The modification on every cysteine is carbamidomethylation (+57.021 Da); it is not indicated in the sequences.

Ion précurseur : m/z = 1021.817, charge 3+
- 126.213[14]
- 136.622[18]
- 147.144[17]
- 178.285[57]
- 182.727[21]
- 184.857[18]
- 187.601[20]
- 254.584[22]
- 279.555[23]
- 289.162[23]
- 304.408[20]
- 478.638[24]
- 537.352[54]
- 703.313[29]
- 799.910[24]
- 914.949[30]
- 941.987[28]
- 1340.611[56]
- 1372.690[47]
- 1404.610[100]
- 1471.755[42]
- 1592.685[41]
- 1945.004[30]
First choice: LRGPLPYSGQSSEVSTPSSLYM[Oxidation]EYEGGR
Confidence: about even
Peaks accounted for: 1404.610: y12; 1340.611: y12-CH4SO; 537.352: b5; 1372.690: b13; 1471.755: b14; 1592.685: y14; 289.162: y3

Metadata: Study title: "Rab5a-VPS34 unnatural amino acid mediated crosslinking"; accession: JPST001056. Origin (species): Homo sapiens. The study maps where GTP-bound Rab5a binds the human VPS34 lipid kinase complex II, using a Rab5a mutant carrying the crosslinking unnatural amino acid BrCO6K at position 84. Purified VPS34 alone or complex II was incubated with Rab5a-GTP-BrCO6K. The crosslinked gel band near 126 kDa from each reaction was analysed by LC-MS/MS to identify crosslinked residues. Experimental condition: material: SDS-PAGE gel band of crosslinked product (~126 kDa); treatment: crosslinking with Rab5a(Q79L)-GTP carrying BrCO6K at position 84; crosslinking partner: VPS34 complex II. Digestion of the proteins employed trypsin. Data were collected on Orbitrap Fusion Lumos.